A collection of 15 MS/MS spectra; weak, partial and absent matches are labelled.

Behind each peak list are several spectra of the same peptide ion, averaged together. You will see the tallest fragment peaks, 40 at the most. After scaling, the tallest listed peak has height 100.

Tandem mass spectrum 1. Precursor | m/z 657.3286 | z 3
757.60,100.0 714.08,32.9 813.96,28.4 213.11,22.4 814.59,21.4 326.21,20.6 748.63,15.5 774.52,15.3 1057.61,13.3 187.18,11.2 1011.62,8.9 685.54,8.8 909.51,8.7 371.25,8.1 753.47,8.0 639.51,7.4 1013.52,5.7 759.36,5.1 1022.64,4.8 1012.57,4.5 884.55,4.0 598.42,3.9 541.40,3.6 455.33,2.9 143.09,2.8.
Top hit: ETLLSGDDKEDHEIQLK (strong)
Backbone bonds with an ion: 5 of 16; Stretches of unproven order: E1-L3, D7-K9, E10-K17
Ions assigned:
mz,ion
757.60,y13^2
714.08,y12^2
813.96,y14^2
213.11,b2-18
326.21,b3-18
748.63,y13-18^2
1011.62,y8
685.54,y11^2
371.25,y3-17
1012.57,y8 13C

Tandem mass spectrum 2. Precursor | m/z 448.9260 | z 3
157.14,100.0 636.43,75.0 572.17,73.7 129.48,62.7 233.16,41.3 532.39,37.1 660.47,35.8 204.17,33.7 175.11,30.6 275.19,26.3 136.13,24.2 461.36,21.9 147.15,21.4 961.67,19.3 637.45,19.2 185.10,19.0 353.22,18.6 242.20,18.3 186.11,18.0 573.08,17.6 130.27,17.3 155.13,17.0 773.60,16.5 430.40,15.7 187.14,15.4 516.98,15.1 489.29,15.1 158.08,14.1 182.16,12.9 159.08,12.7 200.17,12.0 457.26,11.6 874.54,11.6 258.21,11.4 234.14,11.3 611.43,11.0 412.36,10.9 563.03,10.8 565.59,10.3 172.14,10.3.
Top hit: ALQASTLKAWAGK (very strong)
Backbone bonds with an ion: 11 of 12; Stretches of unproven order: A1-L2
Ions assigned:
mz,ion
157.14,a2
532.39,y5
660.47,y6
204.17,y2
275.19,y3
461.36,y4
147.15,y1
961.67,y9
185.10,b2
773.60,y7
516.98,y10^2
874.54,y8
258.21,y3-17

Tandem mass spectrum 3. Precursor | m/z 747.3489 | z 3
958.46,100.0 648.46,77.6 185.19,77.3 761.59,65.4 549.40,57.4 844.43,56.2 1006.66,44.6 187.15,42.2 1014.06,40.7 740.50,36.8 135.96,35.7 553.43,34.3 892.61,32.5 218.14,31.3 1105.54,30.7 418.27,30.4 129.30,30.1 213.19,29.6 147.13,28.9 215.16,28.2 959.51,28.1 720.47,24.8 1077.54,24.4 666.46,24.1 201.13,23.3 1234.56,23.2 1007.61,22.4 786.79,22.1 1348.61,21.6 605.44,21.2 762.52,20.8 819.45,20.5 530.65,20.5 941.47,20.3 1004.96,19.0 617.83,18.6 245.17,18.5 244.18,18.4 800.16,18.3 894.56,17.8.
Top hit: DVQRDDDNFENMLVMSIAK (very strong)
Backbone bonds with an ion: 12 of 18; Stretches of unproven order: D1-V2, Q3-D7, S16-I17
Ions assigned:
mz,ion
958.46,b8
648.46,y6
761.59,y7
549.40,y5
844.43,b7
1006.66,y9
187.15,a2
740.50,b12^2
553.43,b9^2
892.61,y8
218.14,y2
1105.54,b9
418.27,y4
147.13,y1
215.16,b2
959.51,b8 13C
1077.54,a9
201.13,y2-17
1234.56,b10
1007.61,y9 13C
1348.61,b11
762.52,y7 13C
941.47,b8-17
617.83,b10^2

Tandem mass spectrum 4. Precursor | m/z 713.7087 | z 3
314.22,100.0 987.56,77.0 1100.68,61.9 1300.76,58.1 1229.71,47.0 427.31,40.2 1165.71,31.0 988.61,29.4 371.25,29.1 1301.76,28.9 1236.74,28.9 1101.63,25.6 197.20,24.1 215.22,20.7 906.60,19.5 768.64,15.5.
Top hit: ANQLLGEIAEIQESLM[+15.9949]HVK (strong)
Backbone bonds with an ion: 6 of 18; Stretches of unproven order: A1-Q3, L5-I8, Q12-K19
Ions assigned:
mz,ion
314.22,b3
987.56,y8
1100.68,y9
1300.76,y11
1229.71,y10
427.31,b4
988.61,y8 13C
1301.76,y11 13C
1101.63,y9 13C

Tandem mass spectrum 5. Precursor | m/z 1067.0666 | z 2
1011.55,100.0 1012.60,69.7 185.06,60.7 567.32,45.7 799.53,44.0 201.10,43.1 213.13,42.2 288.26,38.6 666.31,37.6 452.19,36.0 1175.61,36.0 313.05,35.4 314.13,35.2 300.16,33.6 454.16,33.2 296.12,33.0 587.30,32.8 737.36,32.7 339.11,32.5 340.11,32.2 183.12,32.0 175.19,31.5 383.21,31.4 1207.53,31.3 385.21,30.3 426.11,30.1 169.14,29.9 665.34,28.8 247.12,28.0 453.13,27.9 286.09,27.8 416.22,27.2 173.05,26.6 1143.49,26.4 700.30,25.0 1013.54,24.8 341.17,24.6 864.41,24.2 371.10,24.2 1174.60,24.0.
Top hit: EALASIVM[+15.9949]QYPDVLGLELR (very strong)
Backbone bonds with an ion: 9 of 18; Stretches of unproven order: E1-A2, L3-A4, S5-Q9, P11-D12, G15-E17
Ions assigned:
mz,ion
1011.55,y9
1012.60,y9 13C
567.32,b6-18
799.53,y7
201.10,b2
288.26,y2
666.31,b7-18
454.16,b5-18
296.12,b3-18
587.30,y5
183.12,b2-18
175.19,y1
385.21,b4
286.09,a3
173.05,a2
700.30,y6
1174.60,y10

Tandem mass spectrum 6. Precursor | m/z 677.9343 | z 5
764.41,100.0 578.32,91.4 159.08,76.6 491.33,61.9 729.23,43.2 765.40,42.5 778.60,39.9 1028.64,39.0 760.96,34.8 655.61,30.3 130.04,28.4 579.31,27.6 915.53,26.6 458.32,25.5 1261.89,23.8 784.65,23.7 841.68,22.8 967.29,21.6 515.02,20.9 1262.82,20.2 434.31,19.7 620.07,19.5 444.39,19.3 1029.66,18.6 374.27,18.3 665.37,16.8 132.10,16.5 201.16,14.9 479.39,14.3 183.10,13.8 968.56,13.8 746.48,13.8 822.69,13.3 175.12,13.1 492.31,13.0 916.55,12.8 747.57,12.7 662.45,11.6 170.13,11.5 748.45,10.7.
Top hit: DLLHWLHLPLAM[+15.9949]VPDHPYDAN[+0.9840]GVWSGSATR (very strong)
Backbone bonds with an ion: 14 of 29; Stretches of unproven order: D1-H4, L6-H7, P9-L10, V13-D19, N21-V23, S27-T29
Ions assigned:
mz,ion
764.41,y7
578.32,y6
159.08,imm W
491.33,y5
729.23,b12^2
765.40,y7 13C
778.60,b13^2 or b6
1028.64,b8
760.96,b19^3
655.61,b11^2
579.31,y6 13C
915.53,b7
458.32,b7^2
784.65,b20^3
515.02,b8^2
434.31,y4
620.07,b10^2
1029.66,b8 13C
665.37,b5
201.16,a2
479.39,b4
746.48,y7-18
175.12,y1
492.31,y5 13C
916.55,b7 13C

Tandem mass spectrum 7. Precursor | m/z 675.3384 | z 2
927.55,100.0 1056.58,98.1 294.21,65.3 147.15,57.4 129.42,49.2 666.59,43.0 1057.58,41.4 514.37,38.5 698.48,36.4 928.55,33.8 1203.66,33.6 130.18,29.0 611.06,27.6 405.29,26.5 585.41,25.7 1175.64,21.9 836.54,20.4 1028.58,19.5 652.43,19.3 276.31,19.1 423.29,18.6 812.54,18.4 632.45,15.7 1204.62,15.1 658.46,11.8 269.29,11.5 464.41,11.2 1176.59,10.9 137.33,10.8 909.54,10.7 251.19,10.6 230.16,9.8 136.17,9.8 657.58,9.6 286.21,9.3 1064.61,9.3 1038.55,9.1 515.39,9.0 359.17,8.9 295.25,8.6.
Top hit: ERLDAINDEFK (very strong)
Backbone bonds with an ion: 9 of 10; Stretches of unproven order: L3-D4
Ions assigned:
mz,ion
927.55,b8
1056.58,b9
294.21,y2
147.15,y1
666.59,p-18^2
1057.58,b9 13C
514.37,b4
698.48,b6
928.55,b8 13C
1203.66,b10
611.06,y10^2
405.29,y3-18
585.41,b5
1175.64,a10
836.54,y7
1028.58,a9
652.43,y5
276.31,y2-18
423.29,y3
812.54,b7
1204.62,b10 13C
269.29,b2-17
464.41,b8^2
909.54,b8-18
286.21,b2
1064.61,y9
1038.55,b9-18
515.39,b4 13C

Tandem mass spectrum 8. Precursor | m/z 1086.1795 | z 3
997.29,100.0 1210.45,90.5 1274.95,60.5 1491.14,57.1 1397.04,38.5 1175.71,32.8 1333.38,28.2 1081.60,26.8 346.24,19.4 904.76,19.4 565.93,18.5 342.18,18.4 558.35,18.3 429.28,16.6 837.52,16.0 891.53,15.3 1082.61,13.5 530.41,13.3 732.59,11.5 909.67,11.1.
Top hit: EFSTEDEAIELANDTQYGLAGAVISGDRER (strong)
Backbone bonds with an ion: 9 of 29; Stretches of unproven order: E1-F2, S3-T4, E5-D6, A8-L11, A12-N13, D14-Q16, Y17-L19, G21-R30
Ions assigned:
mz,ion
997.29,y19^2
1210.45,y23^2
1274.95,y24^2
1491.14,y28^2
1397.04,y26^2
346.24,b3-18
904.76,y17^2
565.93,y11^2
558.35,y4-17
891.53,b8-18
530.41,y10^2
732.59,y14^2

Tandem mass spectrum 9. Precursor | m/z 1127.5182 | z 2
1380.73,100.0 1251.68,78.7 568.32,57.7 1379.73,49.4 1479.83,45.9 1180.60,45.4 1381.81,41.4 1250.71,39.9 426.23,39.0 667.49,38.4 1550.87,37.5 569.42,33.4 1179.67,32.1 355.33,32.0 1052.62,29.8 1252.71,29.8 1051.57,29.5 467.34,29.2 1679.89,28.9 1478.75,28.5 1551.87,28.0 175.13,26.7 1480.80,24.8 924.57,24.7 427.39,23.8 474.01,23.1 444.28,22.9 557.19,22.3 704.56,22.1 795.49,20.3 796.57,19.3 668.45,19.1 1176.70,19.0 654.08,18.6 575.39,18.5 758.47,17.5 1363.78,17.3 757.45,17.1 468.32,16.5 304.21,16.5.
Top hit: EATAAMEAVEAQQQ[+0.9840]QVTYER (weak); EATAAMEAVEAQQQQ[+0.9840]VTYER (very weak); EATAAMEAVEAQ[+0.9840]QQQVTYER (very weak)
Ions assigned for the leading candidate:
mz,ion
1380.73,y11
1251.68,y10
568.32,y4
1479.83,y12
1180.60,y9
1381.81,y11 13C
426.23,b5-18
667.49,y5
1550.87,y13
355.33,b4-18
1052.62,y8
1252.71,y10 13C
467.34,y3
1679.89,y14
1551.87,y13 13C
175.13,y1
1480.80,y12 13C
924.57,y7
444.28,b5
557.19,b6-18
704.56,b7
795.49,y6
668.45,y5 13C
575.39,b6
1363.78,y11-17
757.45,b8-18
304.21,y2

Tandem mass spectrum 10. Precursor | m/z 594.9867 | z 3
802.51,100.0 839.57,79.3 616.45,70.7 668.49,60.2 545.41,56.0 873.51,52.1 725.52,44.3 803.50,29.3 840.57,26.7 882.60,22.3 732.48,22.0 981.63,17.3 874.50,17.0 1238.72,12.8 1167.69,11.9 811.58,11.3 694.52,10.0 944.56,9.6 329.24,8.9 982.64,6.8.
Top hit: DRLIAVGNAAADAIGEAR (strong)
Backbone bonds with an ion: 7 of 17; Stretches of unproven order: D1-V6, A11-D12, I14-R18
Ions assigned:
mz,ion
802.51,y8
839.57,b8
616.45,y6
668.49,b6
545.41,y5
873.51,y9
725.52,b7
803.50,y8 13C
840.57,b8 13C
882.60,a9
981.63,b10
874.50,y9 13C
1238.72,b13
1167.69,b12
811.58,a8
944.56,y10
982.64,b10 13C

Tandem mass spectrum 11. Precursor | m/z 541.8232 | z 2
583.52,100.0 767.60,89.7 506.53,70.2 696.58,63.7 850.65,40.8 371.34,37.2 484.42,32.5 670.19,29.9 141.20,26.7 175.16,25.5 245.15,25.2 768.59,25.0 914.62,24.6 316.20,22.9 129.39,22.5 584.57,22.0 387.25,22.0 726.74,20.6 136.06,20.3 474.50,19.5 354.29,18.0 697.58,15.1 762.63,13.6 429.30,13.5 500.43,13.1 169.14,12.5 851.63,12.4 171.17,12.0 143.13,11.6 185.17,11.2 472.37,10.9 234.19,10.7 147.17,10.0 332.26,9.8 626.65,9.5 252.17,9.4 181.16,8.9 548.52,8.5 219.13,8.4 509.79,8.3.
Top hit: APM[+15.9949]AIVIPVR (very strong)
Backbone bonds with an ion: 8 of 9; Stretches of unproven order: P8-V9
Ions assigned:
mz,ion
583.52,y5
767.60,y7
506.53,y9^2
696.58,y6
371.34,y3
484.42,y4
141.20,a2
175.16,y1
768.59,y7 13C
914.62,y8
316.20,b3
584.57,y5 13C
387.25,b4
354.29,y3-17
697.58,y6 13C
500.43,b5
169.14,b2
472.37,a5

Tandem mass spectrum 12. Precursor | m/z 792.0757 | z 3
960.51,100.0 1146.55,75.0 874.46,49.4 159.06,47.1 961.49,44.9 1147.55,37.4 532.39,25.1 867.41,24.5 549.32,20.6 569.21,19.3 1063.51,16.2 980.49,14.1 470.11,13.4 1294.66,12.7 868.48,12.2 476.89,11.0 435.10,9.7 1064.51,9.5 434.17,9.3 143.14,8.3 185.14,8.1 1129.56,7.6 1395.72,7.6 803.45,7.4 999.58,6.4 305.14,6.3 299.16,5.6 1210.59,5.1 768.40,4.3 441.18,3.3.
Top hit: AM[+15.9949]HNVGLAGLTFWSPNINIFR (strong)
Backbone bonds with an ion: 9 of 20; Stretches of unproven order: M2-N4, G6-G9, T11-F12, S14-I17, I19-R21
Ions assigned:
mz,ion
960.51,y8
1146.55,y9
159.06,imm W
961.49,y8 13C
1147.55,y9 13C
532.39,b11-18^2
867.41,b9
549.32,y4
569.21,b5
1063.51,b11-18
980.49,b10
470.11,b4
868.48,b9 13C
435.10,y3
1064.51,b11-18 13C
434.17,b9^2
1129.56,y9-17
305.14,y2-17
1210.59,b12-18
768.40,y20^3

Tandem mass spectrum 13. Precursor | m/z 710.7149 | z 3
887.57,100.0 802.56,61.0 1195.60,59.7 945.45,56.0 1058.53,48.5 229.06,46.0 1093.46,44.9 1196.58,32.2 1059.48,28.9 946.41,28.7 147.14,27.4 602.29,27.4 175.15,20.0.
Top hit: EQVVAGTLHHLTLEAVEAGR (strong)
Backbone bonds with an ion: 7 of 19; Stretches of unproven order: E1-V3, V4-A5, G6-H9, T12-E14, A15-G19
Ions assigned:
mz,ion
887.57,y17^2
802.56,y15^2
1195.60,y11
945.45,y9
1058.53,y10
1196.58,y11 13C
1059.48,y10 13C
946.41,y9 13C
602.29,y6
175.15,y1

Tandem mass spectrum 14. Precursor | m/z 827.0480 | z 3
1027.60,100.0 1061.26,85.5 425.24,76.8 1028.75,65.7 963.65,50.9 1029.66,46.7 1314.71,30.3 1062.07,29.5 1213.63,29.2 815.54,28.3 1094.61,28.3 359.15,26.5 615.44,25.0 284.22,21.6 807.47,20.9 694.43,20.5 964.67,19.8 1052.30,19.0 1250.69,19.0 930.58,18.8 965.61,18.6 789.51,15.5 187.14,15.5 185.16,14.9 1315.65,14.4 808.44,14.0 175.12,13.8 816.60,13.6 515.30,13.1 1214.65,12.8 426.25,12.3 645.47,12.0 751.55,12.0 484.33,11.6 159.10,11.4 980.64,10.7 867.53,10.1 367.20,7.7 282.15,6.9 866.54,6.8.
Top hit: DENPPDDPATITGEPDSIAM[+15.9949]LHK (strong)
Backbone bonds with an ion: 8 of 22; Stretches of unproven order: D1-N3, P4-I11, G13-E14, S17-I18, A19-L21, H22-K23
Ions assigned:
mz,ion
1027.60,y9
1061.26,y20^2
1028.75,y9 13C
1314.71,y12
1213.63,y11
815.54,y7
359.15,b3
615.44,y5
284.22,y2
1052.30,y20-18^2 or b10
930.58,y8
1315.65,y12 13C
816.60,y7 13C
1214.65,y11 13C
867.53,b17-18^2

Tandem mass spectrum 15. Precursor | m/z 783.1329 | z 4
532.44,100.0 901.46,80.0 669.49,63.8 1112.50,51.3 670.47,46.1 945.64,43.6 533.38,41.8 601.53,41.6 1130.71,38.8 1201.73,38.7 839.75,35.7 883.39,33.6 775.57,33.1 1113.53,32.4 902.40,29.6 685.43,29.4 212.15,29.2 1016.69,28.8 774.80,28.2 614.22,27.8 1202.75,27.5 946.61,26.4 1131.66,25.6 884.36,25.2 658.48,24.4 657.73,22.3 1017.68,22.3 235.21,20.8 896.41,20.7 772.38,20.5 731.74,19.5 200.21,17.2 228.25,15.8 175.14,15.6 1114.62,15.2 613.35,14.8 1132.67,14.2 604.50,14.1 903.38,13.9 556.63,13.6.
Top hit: DTMEHASEPNLNLESFLANAYLHPIFR (very strong)
Backbone bonds with an ion: 16 of 26; Stretches of unproven order: D1-H5, P9-N10, E14-S15, F16-L17, Y21-L22, P24-F26
Ions assigned:
mz,ion
532.44,y4
901.46,b8
669.49,y5
1112.50,b10
945.64,y7
533.38,y4 13C
601.53,y10^2
1130.71,y9
1201.73,y10
839.75,y14^2
883.39,b8-18
1113.53,b10 13C
902.40,b8 13C
685.43,b6
1016.69,y8
614.22,b5
1202.75,y10 13C
946.61,y7 13C
1131.66,y9 13C
1017.68,y8 13C
896.41,y15^2
772.38,b7
731.74,y12^2
175.14,y1
613.35,b11^2

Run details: Source species: Zea mays. The technique used to fragment the peptides was HCD. Fragment m/z values are accurate only to about 0.5.